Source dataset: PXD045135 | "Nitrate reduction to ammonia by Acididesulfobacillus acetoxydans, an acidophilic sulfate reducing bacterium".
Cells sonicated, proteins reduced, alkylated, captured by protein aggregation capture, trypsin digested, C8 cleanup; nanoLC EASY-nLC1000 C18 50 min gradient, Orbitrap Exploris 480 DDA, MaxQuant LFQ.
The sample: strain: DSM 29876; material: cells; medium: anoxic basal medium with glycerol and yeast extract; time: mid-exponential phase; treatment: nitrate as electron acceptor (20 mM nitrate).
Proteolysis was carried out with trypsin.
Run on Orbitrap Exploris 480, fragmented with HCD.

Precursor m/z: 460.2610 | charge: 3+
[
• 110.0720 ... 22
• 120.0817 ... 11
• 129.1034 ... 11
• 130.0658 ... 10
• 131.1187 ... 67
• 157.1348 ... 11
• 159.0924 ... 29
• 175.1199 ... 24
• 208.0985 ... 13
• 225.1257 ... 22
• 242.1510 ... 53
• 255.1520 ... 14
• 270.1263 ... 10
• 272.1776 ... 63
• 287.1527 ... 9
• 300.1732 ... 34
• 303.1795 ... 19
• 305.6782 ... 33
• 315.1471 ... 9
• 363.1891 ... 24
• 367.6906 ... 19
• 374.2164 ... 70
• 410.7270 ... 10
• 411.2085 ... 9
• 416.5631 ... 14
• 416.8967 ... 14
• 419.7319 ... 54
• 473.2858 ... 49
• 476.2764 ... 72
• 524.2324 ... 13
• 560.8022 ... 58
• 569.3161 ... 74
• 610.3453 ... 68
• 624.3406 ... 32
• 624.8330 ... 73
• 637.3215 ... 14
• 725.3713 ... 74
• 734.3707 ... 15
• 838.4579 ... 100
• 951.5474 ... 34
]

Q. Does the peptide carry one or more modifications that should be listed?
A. None.

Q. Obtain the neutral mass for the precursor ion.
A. Subtract 1.00728 from the m/z and multiply the result by 3: 1377.761 Da.

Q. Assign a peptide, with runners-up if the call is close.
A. {"IQWLLDHVAGAR": "almost certain"}

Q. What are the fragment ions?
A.
110.0720: H immonium
159.0924: W immonium
175.1199: y_1
225.1257: b_2-NH3
242.1510: b_2
272.1776: int WL-CO
287.1527: int QW-CO
300.1732: int WL
303.1795: y_3
305.6782: y_6 2+
315.1471: int QW
363.1891: y_7 2+
374.2164: y_4
410.7270: y_8-H2O 2+
411.2085: b_3-NH3
419.7319: y_8 2+
473.2858: y_5
476.2764: y_9 2+
560.8022: y_10-NH3 2+
569.3161: y_10 2+
610.3453: y_6
624.3406: y_11-H2O 2+
624.8330: y_11-NH3 2+
725.3713: y_7
838.4579: y_8
951.5474: y_9

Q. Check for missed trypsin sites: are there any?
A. Missed sites: 0.